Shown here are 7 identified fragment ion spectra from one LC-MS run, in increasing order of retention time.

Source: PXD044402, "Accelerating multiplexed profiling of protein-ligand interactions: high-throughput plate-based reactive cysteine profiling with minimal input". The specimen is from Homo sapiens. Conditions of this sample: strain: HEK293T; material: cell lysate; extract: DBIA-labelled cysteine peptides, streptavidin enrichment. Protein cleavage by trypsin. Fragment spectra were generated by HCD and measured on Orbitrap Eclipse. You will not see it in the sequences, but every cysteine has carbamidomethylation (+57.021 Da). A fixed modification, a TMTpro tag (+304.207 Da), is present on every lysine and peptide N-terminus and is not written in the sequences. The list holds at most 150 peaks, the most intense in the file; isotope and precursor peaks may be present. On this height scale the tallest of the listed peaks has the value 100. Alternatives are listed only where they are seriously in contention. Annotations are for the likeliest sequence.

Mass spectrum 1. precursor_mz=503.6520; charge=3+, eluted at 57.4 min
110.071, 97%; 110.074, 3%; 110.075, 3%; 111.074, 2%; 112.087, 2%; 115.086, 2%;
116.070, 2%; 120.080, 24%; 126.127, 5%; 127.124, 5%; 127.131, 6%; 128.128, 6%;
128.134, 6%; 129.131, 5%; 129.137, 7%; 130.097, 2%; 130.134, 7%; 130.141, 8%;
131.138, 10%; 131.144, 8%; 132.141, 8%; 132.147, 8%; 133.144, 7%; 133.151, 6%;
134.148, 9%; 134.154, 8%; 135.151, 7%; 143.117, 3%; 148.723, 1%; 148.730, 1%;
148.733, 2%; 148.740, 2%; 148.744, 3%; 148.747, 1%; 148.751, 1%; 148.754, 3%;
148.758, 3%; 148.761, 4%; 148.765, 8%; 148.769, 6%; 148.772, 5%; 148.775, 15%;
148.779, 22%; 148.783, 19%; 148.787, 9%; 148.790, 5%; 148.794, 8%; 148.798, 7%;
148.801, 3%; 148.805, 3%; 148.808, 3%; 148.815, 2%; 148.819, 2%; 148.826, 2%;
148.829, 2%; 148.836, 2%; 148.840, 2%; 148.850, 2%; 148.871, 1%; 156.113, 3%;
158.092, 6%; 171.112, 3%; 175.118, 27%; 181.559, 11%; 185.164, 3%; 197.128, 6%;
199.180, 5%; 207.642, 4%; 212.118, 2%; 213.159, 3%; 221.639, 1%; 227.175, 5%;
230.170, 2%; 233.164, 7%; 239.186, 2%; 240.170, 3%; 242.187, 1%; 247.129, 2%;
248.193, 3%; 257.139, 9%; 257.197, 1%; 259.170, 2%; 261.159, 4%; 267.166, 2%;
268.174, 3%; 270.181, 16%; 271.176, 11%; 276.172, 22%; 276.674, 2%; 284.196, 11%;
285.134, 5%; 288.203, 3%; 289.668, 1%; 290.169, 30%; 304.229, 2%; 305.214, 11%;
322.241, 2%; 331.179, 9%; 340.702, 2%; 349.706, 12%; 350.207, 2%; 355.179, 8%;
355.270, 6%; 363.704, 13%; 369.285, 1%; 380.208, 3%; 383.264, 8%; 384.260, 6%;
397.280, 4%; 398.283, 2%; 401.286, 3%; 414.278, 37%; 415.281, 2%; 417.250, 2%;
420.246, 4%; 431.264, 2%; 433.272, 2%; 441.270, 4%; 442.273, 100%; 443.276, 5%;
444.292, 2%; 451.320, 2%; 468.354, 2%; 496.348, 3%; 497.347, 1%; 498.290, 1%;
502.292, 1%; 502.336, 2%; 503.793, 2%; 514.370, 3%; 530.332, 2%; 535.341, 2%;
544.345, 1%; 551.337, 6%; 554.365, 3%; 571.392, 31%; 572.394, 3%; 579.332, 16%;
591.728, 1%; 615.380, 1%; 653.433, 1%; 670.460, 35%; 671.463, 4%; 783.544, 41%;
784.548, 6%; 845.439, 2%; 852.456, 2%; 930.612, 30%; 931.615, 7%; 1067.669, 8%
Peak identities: y1 +R 175.118; y2 +L 288.203; y3 +L 401.286; y4 +L 514.370; y5 +G 571.392; y6 +V 670.460; y7 +L 783.544; y8 +F 930.612; y9 +H 1067.669; b1 +H 442.273; b1^2+ 221.639; b2 +H 579.332; b2^2+ 290.169; b3^2+ +F 363.704; b4^2+ +L 420.246; b6^2+ +VG 498.290; y1-NH3 158.092; y2-NH3 271.176; y3-NH3 384.260; y5-NH3 554.365; y6-NH3 653.433; a1 414.278; a2 551.337; int(GL-CO) 143.117; int(GL) 171.112; int(LV-CO) 185.164; int(LL-CO) 199.180; int(LV) 213.159; int(LL) 227.175; int(FL-CO) 233.164; int(HF-CO) 257.139; int(FL) 261.159; int(LVG) 270.181; int(GLL) 284.196; int(HF) 285.134; int(LVGL) 383.264; int(GLLL) 397.280; int(FLVG) 417.250; H immonium 110.071; R-NH3 immonium 112.087; F immonium 120.080; cleaved tag 305.214; tag reporter 126.127; tag reporter 127.124; tag reporter 127.131; tag reporter 128.128; tag reporter 128.134; tag reporter 129.131; tag reporter 129.137; tag reporter 130.134; tag reporter 130.141; tag reporter 131.138; tag reporter 131.144; tag reporter 132.141; tag reporter 132.147; tag reporter 133.144; tag reporter 133.151; tag reporter 134.148; tag reporter 134.154; tag reporter 135.151; H immonium isotope 111.074; int(GLLL) isotope 398.283; a1 isotope 415.281; b1 isotope 443.276; y5 isotope 572.394; y6 isotope 671.463; y7 isotope 784.548; y8 isotope 931.615
Best candidate: HHFLVGLLLR
P(correct): 99%
Runners-up: nothing close
Precursor mass error: +2.0 ppm
From protein: Dedicator of cytokinesis protein 11 (DOCK11, Q5JSL3)
Measured neutral mass: 1507.934 Da
Order taken from the database: none

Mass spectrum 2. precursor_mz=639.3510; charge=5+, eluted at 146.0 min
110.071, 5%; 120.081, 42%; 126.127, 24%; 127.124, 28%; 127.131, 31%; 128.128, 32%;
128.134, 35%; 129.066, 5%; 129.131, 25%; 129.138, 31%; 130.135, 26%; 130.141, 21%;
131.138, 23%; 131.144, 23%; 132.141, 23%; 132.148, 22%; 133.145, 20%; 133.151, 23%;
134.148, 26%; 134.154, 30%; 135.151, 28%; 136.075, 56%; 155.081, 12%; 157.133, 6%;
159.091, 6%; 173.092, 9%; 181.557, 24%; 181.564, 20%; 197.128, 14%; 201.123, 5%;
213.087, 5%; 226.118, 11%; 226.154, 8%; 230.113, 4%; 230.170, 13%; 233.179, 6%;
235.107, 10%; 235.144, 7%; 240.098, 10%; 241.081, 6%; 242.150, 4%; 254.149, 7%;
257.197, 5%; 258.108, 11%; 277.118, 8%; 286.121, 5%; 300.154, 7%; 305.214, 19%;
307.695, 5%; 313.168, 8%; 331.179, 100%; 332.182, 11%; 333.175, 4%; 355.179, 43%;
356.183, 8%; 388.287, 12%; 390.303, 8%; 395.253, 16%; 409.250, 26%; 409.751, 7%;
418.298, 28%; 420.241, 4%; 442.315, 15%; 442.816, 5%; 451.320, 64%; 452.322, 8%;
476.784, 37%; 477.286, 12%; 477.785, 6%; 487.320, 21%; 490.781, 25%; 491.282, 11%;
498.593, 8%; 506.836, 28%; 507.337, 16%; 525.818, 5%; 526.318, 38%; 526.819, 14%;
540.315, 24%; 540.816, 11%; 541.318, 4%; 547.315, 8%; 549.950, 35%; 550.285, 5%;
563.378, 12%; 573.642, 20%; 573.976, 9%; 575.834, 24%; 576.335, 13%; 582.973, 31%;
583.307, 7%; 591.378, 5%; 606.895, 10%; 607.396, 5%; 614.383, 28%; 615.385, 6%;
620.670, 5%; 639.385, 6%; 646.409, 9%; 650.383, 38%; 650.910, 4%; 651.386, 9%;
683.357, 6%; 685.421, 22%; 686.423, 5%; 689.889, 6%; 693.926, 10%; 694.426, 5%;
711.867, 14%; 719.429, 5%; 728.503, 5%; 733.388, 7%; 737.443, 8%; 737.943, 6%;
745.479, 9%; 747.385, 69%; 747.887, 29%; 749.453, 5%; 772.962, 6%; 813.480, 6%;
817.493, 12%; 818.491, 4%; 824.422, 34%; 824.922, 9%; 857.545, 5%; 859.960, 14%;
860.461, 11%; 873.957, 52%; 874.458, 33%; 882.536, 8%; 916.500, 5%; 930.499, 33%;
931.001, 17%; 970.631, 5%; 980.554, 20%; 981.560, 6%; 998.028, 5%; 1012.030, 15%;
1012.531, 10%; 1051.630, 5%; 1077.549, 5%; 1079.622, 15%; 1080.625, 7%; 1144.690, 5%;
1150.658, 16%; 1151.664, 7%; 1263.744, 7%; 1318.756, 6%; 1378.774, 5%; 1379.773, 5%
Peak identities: y1 +K 451.320; y2 +Y 614.383; y2^2+ 307.695; y3 +A 685.421; y4 +Q 813.480; b1 +D 420.241; b3 +LL 646.409; b4 +V 745.479; b5 +H 882.536; b8^2+ +WCH 683.357; b9^2+ +G 711.867; b10^2+ +A 747.385; b10^3+ 498.593; b12^2+ +PG 824.422; b12^3+ 549.950; b13^2+ +V 873.957; b13^3+ 582.973; b14^2+ +I 930.499; b14^3+ 620.670; b15^2+ +Y 1012.030; b16^2+ +M 1077.549; int(GAP) 226.118; int(PGV) 254.149; H immonium 110.071; Y immonium 136.075; W immonium 159.091; cleaved tag 305.214; tag reporter 126.127; tag reporter 127.124; tag reporter 127.131; tag reporter 128.128; tag reporter 128.134; tag reporter 129.131; tag reporter 129.138; tag reporter 130.135; tag reporter 130.141; tag reporter 131.138; tag reporter 131.144; tag reporter 132.141; tag reporter 132.148; tag reporter 133.145; tag reporter 133.151; tag reporter 134.148; tag reporter 134.154; tag reporter 135.151; y1 isotope 452.322; b12^3+ isotope 550.285; b13^3+ isotope 583.307; y2 isotope 615.385; y3 isotope 686.423; b10^2+ isotope 747.887; b12^2+ isotope 824.922; b13^2+ isotope 874.458; b14^2+ isotope 931.001; b15^2+ isotope 1012.531
Best candidate: DLLVHWCHGAPGVIYMLIQAYK
P(correct): 99%
Runners-up: nothing close
Precursor mass error: -2.7 ppm
From protein: Glutathione S-transferase LANCL1 (LANCL1, O43813)
Measured neutral mass: 3191.719 Da
Order taken from the database: W6-H8, P11-G12

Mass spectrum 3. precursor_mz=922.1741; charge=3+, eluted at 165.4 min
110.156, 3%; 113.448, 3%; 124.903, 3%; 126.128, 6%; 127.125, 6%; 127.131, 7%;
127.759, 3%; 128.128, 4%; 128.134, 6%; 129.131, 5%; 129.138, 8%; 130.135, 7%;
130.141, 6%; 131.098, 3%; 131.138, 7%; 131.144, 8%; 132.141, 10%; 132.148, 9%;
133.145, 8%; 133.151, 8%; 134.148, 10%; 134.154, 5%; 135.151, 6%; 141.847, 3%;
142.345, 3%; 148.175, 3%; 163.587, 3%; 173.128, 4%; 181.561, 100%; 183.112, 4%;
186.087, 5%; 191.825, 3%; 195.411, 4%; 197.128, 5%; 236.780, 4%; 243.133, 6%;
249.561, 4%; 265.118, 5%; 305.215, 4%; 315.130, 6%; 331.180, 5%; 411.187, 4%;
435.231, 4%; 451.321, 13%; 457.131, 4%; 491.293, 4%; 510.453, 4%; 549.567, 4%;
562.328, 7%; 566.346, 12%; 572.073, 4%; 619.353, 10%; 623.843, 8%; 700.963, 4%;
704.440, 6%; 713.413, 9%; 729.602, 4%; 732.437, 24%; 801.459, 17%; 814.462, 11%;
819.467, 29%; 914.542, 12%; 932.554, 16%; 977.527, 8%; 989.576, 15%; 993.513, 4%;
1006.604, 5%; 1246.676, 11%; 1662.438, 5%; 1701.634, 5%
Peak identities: y1 +K 451.321; y2 +D 566.346; y3 +F 713.413; y4 +T 814.462; y5 +Y 977.527; b1 +W 491.293; b2 +A 562.328; b3 +G 619.353; b4 +L 732.437; b5 +S 819.467; b6 +I 932.554; b7 +G 989.576; b9 +QE 1246.676; b5-H2O 801.459; b6-H2O 914.542; a4 704.440; int(GQ) 186.087; int(EI) 243.133; int(YT) 265.118; int(GQE) 315.130; cleaved tag 305.215; tag reporter 126.128; tag reporter 127.125; tag reporter 127.131; tag reporter 128.128; tag reporter 128.134; tag reporter 129.131; tag reporter 129.138; tag reporter 130.135; tag reporter 130.141; tag reporter 131.138; tag reporter 131.144; tag reporter 132.141; tag reporter 132.148; tag reporter 133.145; tag reporter 133.151; tag reporter 134.148; tag reporter 134.154; tag reporter 135.151
Best candidate: WAGLSIGQEIEVSLYTFDK
P(correct): 99%
Runners-up: nothing close
Precursor mass error: +0.9 ppm
From protein: Vesicle-fusing ATPase (NSF, P46459)
Measured neutral mass: 2763.500 Da
Order taken from the database: Q8-E9, I10-L14

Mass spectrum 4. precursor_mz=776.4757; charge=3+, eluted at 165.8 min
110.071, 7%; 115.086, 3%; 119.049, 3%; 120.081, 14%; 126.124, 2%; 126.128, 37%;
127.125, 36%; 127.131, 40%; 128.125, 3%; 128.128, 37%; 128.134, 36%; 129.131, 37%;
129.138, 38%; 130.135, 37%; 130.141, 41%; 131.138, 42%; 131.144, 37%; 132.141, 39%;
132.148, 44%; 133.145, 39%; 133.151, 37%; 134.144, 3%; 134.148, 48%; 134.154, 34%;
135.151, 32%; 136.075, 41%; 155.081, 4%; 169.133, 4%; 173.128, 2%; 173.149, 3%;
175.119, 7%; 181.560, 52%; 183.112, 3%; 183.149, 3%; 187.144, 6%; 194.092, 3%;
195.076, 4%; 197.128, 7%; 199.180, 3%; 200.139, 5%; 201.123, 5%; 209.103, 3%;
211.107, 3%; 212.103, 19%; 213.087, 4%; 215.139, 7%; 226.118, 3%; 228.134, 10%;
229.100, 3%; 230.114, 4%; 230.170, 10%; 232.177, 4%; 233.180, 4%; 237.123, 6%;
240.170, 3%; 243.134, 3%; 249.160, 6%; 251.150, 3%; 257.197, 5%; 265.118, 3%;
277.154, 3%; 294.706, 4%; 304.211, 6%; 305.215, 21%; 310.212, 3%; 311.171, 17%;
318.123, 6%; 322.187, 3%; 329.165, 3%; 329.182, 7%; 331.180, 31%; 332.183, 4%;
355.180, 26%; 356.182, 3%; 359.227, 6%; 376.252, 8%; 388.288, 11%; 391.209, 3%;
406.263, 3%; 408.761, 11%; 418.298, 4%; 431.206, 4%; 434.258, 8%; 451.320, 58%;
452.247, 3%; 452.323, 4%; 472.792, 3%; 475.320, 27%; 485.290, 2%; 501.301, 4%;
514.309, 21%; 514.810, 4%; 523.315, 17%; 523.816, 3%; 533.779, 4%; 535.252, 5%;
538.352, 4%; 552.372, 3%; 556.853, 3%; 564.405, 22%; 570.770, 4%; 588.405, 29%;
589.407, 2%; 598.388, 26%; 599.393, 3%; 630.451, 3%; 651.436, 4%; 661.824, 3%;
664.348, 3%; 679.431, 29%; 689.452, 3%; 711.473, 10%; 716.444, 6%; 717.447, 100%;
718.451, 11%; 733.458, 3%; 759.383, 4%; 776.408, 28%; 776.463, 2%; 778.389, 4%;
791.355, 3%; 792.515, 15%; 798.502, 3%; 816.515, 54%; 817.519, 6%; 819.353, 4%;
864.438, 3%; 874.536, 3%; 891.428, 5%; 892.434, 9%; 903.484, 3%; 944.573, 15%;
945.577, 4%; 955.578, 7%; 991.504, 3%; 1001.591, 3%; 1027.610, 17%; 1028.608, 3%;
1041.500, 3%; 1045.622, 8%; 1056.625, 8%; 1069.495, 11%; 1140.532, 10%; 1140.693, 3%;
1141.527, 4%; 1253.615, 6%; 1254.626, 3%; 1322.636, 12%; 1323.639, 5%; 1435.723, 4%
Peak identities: y1 +K 451.320; y2 +L 564.405; y3 +D 679.431; y4 +I 792.515; y5 +Y 955.578; y6 +T 1056.625; b1 +A 376.252; b2 +V 475.320; b3 +I 588.405; b4 +E 717.447; b5 +V 816.515; b6 +Q 944.573; b7 +T 1045.622; b5-H2O 798.502; b7-H2O 1027.610; b8-H2O 1140.693; a4 689.452; int(TL-CO) 187.144; int(TL-H2O) 197.128; int(VQ-CO) 200.139; int(QT-H2O) 212.103; int(TL) 215.139; int(VQ) 228.134; int(QT) 230.114; int(TY-CO) 237.123; int(IE) 243.134; int(YI-CO) 249.160; int(TY) 265.118; int(YI) 277.154; int(VQT-H2O) 311.171; int(VQT) 329.182; Y immonium 136.075; cleaved tag 305.215; tag reporter 126.124; tag reporter 126.128; tag reporter 127.125; tag reporter 127.131; tag reporter 128.125; tag reporter 128.128; tag reporter 128.134; tag reporter 129.131; tag reporter 129.138; tag reporter 130.135; tag reporter 130.141; tag reporter 131.138; tag reporter 131.144; tag reporter 132.141; tag reporter 132.148; tag reporter 133.145; tag reporter 133.151; tag reporter 134.144; tag reporter 134.148; tag reporter 134.154; tag reporter 135.151; y1 isotope 452.323; b3 isotope 589.407; b4 isotope 718.451; b5 isotope 817.519; b6 isotope 945.577; b7-H2O isotope 1028.608
Best candidate: AVIEVQTLITYIDLK
P(correct): 99%
Runners-up: nothing close
Precursor mass error: +1.9 ppm
From protein: BAG family molecular chaperone regulator 5 (BAG5, Q9UL15)
Measured neutral mass: 2326.405 Da
Order taken from the database: none

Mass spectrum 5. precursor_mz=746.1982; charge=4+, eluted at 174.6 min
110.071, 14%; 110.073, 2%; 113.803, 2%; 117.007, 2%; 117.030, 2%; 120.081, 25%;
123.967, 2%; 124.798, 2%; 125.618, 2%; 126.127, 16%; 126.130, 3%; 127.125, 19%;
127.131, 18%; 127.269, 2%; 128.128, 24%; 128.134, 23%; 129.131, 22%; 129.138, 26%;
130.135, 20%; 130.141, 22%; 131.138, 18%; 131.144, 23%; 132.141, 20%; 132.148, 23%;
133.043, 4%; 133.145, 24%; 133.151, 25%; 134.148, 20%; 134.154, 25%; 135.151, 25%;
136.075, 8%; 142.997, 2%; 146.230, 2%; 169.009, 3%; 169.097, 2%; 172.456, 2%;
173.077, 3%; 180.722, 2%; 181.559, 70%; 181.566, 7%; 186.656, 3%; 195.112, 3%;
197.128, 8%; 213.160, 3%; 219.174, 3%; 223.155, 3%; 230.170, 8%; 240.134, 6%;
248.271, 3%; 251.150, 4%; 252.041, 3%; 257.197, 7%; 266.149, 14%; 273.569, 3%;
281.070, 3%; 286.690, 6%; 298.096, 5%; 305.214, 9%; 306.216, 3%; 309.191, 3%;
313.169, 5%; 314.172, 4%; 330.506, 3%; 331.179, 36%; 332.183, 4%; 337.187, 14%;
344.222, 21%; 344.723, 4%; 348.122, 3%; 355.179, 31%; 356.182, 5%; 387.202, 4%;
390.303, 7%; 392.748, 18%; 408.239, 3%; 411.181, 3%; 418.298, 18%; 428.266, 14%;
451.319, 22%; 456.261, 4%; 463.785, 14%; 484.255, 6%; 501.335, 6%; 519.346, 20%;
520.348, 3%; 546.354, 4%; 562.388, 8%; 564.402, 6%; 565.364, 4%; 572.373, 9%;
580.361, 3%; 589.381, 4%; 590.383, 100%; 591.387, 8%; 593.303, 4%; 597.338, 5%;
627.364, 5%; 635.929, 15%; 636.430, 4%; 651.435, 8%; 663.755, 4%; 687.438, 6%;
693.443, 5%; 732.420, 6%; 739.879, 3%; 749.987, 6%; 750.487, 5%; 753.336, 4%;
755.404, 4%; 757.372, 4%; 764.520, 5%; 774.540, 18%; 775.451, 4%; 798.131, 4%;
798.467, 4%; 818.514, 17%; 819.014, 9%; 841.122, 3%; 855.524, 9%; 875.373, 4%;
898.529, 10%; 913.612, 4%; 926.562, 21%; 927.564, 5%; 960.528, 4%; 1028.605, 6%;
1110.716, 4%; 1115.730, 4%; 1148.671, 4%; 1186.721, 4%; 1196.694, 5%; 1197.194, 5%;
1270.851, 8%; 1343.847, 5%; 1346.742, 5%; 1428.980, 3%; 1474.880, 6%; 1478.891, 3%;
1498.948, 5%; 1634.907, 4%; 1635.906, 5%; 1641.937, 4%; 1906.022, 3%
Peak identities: y1 +K 451.319; y2 +L 564.402; y4 +PL 774.540; y8 1270.851; y8^2+ 635.929; y9^2+ +D 693.443; y10^2+ +L 749.987; y11^2+ +H 818.514; y12^2+ +C 898.529; y14^2+ +FL 1028.605; y18^2+ 1196.694; y18^3+ 798.131; b1 +L 418.298; b2 +T 519.346; b3 +A 590.383; b4 +P 687.438; b6 +PA 855.524; b7 +A 926.562; b9 +FL 1186.721; b10 +C 1346.742; y5-NH3 913.612; b2-H2O 501.335; b3-H2O 572.373; a1 390.303; a3 562.388; int(AP) 169.097; int(PP) 195.112; int(HL-CO) 223.155; int(PAA) 240.134; int(HL) 251.150; int(APP) 266.149; int(CH) 298.096; int(APPA) 337.187; int(PAAF) 387.202; int(LCH) 411.181; int(PPAAF) 484.255; int(PPAAFL) 597.338; H immonium 110.071; F immonium 120.081; C(cam) immonium 133.043; cleaved tag 305.214; tag reporter 126.127; tag reporter 126.130; tag reporter 127.125; tag reporter 127.131; tag reporter 128.128; tag reporter 128.134; tag reporter 129.131; tag reporter 129.138; tag reporter 130.135; tag reporter 130.141; tag reporter 131.138; tag reporter 131.144; tag reporter 132.141; tag reporter 132.148; tag reporter 133.145; tag reporter 133.151; tag reporter 134.148; tag reporter 134.154; tag reporter 135.151; cleaved tag isotope 306.216; b2 isotope 520.348; b3 isotope 591.387; y8^2+ isotope 636.430; y10^2+ isotope 750.487; y18^3+ isotope 798.467; y11^2+ isotope 819.014; b7 isotope 927.564; y18^2+ isotope 1197.194
Best candidate: LTAPPAAFLCHLDNLLRPLLK
P(correct): 99%
Runners-up: nothing close
Precursor mass error: +3.1 ppm
From protein: Non-homologous end-joining factor 1 (NHEJ1, Q9H9Q4)
Measured neutral mass: 2980.764 Da
Order taken from the database: P5-A6, F8-L9, N14-R17, P18-L19

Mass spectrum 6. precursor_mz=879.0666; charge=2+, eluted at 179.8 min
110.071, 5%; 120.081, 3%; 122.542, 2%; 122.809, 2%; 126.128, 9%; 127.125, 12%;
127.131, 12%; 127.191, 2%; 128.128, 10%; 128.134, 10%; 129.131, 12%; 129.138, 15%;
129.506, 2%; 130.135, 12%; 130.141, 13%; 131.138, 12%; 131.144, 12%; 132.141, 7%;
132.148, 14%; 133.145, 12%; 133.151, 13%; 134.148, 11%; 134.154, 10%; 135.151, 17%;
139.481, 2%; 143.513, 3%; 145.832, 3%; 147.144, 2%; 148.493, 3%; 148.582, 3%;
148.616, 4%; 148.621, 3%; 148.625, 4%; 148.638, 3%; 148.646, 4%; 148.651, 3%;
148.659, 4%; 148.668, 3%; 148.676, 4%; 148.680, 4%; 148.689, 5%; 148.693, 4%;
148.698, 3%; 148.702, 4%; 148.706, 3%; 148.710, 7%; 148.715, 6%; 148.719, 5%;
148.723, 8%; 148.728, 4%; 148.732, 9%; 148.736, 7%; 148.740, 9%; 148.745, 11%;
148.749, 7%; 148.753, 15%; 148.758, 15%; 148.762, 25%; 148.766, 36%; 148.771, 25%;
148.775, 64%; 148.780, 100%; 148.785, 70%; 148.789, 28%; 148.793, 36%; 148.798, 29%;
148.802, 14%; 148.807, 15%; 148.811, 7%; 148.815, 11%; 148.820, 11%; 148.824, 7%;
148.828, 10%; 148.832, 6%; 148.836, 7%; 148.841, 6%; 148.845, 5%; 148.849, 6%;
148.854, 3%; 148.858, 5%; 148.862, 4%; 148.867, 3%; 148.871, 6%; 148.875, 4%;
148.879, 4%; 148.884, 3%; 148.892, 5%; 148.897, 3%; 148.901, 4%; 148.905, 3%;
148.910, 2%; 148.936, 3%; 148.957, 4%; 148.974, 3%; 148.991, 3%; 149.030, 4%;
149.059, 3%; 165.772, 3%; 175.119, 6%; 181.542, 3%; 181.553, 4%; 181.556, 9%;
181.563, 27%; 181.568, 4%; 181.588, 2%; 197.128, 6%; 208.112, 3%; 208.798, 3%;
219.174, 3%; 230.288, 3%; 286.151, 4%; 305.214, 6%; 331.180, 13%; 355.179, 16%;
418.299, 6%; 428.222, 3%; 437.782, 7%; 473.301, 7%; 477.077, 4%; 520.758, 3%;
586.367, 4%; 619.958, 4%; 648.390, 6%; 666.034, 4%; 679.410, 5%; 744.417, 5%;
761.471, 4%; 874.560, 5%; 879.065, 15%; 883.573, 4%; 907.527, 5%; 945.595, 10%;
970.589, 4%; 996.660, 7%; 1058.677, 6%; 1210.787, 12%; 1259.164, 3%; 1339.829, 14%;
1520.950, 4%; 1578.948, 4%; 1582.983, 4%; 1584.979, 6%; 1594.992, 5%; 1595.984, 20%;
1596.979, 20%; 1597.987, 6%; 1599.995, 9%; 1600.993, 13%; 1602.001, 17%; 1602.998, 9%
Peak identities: y1 +R 175.119; y5 586.367; y8 +ALL 883.573; y9 +L 996.660; y11 +TI 1210.787; y12 +E 1339.829; b1 +L 418.299; b3 +ET 648.390; b4 +I 761.471; b5 +L 874.560; b6 +A 945.595; b7 +L 1058.677; y2-NH3 286.151; precursor^2+ 879.065; cleaved tag 305.214; tag reporter 126.128; tag reporter 127.125; tag reporter 127.131; tag reporter 128.128; tag reporter 128.134; tag reporter 129.131; tag reporter 129.138; tag reporter 130.135; tag reporter 130.141; tag reporter 131.138; tag reporter 131.144; tag reporter 132.141; tag reporter 132.148; tag reporter 133.145; tag reporter 133.151; tag reporter 134.148; tag reporter 134.154; tag reporter 135.151
Best candidate: LETILALLVALQR
P(correct): 90%
Runners-up: nothing close
Precursor mass error: +2.2 ppm
Measured neutral mass: 1756.119 Da
Order taken from the database: V9-Q12

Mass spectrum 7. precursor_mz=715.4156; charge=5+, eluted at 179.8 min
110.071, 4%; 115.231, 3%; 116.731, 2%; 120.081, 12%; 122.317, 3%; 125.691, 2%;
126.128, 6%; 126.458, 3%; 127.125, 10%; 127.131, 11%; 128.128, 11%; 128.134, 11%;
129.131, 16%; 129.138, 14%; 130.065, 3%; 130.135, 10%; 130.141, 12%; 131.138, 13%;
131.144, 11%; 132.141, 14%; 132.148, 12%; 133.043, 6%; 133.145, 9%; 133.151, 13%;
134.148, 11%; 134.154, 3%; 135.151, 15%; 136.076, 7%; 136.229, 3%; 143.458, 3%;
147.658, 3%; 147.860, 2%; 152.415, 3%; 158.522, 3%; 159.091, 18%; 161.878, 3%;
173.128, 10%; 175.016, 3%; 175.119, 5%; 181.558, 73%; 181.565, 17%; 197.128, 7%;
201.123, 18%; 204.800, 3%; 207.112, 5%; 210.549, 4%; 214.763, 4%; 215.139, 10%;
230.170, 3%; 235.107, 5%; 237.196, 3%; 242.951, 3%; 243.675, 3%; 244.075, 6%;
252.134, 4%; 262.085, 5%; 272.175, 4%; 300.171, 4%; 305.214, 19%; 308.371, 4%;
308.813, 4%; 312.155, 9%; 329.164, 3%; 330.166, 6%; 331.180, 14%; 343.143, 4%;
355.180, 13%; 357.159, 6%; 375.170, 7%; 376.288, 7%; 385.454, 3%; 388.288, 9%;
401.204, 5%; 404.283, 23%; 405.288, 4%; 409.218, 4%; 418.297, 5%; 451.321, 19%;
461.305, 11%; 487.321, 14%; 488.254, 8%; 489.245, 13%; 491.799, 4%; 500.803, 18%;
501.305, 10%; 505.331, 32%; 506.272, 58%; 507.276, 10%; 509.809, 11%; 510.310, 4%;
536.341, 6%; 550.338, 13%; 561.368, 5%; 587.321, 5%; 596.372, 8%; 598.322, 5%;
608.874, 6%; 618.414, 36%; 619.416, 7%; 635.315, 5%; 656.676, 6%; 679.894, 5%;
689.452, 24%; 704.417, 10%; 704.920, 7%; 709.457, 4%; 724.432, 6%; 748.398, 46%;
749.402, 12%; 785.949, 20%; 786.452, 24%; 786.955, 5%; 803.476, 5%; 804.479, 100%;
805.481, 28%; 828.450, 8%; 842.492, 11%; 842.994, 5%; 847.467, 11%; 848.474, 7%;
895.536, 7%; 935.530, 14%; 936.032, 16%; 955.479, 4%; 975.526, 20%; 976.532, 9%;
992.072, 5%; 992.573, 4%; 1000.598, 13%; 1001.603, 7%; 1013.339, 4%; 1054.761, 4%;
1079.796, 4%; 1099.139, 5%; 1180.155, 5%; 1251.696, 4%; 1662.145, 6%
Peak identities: y1 +R 175.119; y3 +SF 409.218; y4 +P 506.272; y5 +E 635.315; y6 +L 748.398; y7 +V 847.467; y8 +Q 975.526; y9^2+ +K 704.417; y10^2+ +Y 785.949; y11^2+ +L 842.492; y12^2+ +W 935.530; y13^2+ +L 992.072; y15^2+ +TL 1099.139; b1 +V 404.283; b2 +T 505.331; b3 +L 618.414; b4 +A 689.452; b5 +D 804.479; y4-NH3 489.245; b2-H2O 487.321; b7-H2O 1000.598; a1 376.288; int(TV-CO) 173.128; int(TL-H2O) 197.128; int(TV) 201.123; int(SF-CO) 207.112; int(TL) 215.139; int(SF) 235.107; int(CT-H2O) 244.075; int(CT) 262.085; int(LW-CO) 272.175; int(LW) 300.171; int(DIT-H2O) 312.155; int(DIT) 330.166; int(CTL-H2O) 357.159; int(CTL) 375.170; int(TLAD) 401.204; int(CTLL) 488.254; int(KQ) 561.368; int(YK) 596.372; int(LYK) 709.457; int(YKQ) 724.432; int(WLYK) 895.536; F immonium 120.081; C(cam) immonium 133.043; Y immonium 136.076; W immonium 159.091; cleaved tag 305.214; tag reporter 126.128; tag reporter 127.125; tag reporter 127.131; tag reporter 128.128; tag reporter 128.134; tag reporter 129.131; tag reporter 129.138; tag reporter 130.135; tag reporter 130.141; tag reporter 131.138; tag reporter 131.144; tag reporter 132.141; tag reporter 132.148; tag reporter 133.145; tag reporter 133.151; tag reporter 134.148; tag reporter 134.154; tag reporter 135.151; b1 isotope 405.288; y4 isotope 507.276; b3 isotope 619.416; y9^2+ isotope 704.920; y6 isotope 749.402; y10^2+ isotope 786.452; y10^2+ 2nd isotope 786.955; b5 isotope 805.481; y11^2+ isotope 842.994; y7 isotope 848.474; y12^2+ isotope 936.032; y8 isotope 976.532; y13^2+ isotope 992.573; b7-H2O isotope 1001.603
Best candidate: VTLADITVVCTLLWLYKQVLEPSFR
P(correct): 99%
Runners-up: nothing close
Precursor mass error: +2.2 ppm
From protein: Elongation factor 1-gamma (EEF1G, P26641)
Measured neutral mass: 3572.042 Da
Order taken from the database: I6-C10, T11-L12, S23-F24